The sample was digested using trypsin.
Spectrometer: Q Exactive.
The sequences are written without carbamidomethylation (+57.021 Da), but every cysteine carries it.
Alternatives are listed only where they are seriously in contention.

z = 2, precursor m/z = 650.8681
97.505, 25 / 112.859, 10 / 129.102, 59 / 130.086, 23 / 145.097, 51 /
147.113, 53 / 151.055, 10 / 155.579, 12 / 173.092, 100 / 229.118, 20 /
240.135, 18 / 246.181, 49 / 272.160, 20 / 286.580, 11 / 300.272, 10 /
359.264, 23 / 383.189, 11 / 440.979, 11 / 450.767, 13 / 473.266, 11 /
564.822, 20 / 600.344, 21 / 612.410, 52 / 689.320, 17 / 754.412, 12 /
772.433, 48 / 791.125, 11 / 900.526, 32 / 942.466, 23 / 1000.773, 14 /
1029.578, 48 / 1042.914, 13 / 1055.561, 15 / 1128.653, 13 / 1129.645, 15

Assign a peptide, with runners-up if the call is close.
- TAVEKCPGVLVK 99%

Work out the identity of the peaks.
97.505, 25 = n/a / 112.859, 10 = n/a / 129.102, 59 = y1-18 / 130.086, 23 = y1-17 / 145.097, 51 = a2 /
147.113, 53 = y1 / 151.055, 10 = n/a / 155.579, 12 = n/a / 173.092, 100 = b2 / 229.118, 20 = int. VE /
240.135, 18 = n/a / 246.181, 49 = y2 / 272.160, 20 = b3 / 286.580, 11 = n/a / 300.272, 10 = n/a /
359.264, 23 = y3 / 383.189, 11 = b4-18 / 440.979, 11 = n/a / 450.767, 13 = y8^2 / 473.266, 11 = n/a /
564.822, 20 = y10^2 / 600.344, 21 = y11^2 / 612.410, 52 = y6 / 689.320, 17 = b6 / 754.412, 12 = n/a /
772.433, 48 = y7 / 791.125, 11 = n/a / 900.526, 32 = y8 / 942.466, 23 = b9 / 1000.773, 14 = n/a /
1029.578, 48 = y9 / 1042.914, 13 = n/a / 1055.561, 15 = b10 / 1128.653, 13 = y10 / 1129.645, 15 = n/a

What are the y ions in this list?
y1, y2, y3, y6, y7, y8, y9, y10 and y11.